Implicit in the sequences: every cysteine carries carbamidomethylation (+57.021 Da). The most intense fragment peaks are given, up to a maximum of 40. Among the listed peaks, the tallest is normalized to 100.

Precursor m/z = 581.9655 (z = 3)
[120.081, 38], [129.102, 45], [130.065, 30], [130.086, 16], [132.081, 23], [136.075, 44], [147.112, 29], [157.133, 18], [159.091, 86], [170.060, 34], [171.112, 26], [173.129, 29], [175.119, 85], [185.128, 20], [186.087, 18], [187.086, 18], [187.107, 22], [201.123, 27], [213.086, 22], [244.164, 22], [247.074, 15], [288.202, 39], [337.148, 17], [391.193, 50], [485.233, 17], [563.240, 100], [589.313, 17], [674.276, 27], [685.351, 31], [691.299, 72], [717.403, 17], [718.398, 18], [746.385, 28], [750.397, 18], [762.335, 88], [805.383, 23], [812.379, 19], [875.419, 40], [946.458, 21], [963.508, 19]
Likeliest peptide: VTIANADLALAQGDTDR, high
Modifications: none; Chemical formula: C72H122N22O28; Calculated monoisotopic mass: 1742.8799 Da; Mass error: -3.0 ppm; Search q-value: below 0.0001; Measured neutral mass: 1742.875 Da; Order not fixed by the main ion series: V1-T2, I3-D7, G13-D14, T15-D16
Explained peaks: 157.13 internal-IA-CO | 173.13 a2 | 175.12 y1 | 185.13 internal-IA | 186.09 internal-AN | 201.12 b2 | 337.15 y6-H2O²⁺ | 391.19 y3 | 563.24 y5 | 674.28 y6-NH3 | 685.35 b7 | 691.30 y6 | 762.34 y7 | 875.42 y8 | 946.46 y9

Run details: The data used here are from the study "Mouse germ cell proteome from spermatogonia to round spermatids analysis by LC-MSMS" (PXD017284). Sample: Mus musculus. Conditions of this sample: material: male germ cells; time: round spermatids; fraction: fraction 1. The digesting enzyme was trypsin. Mass spectrometer: Q Exactive HF. Fragmentation method: HCD.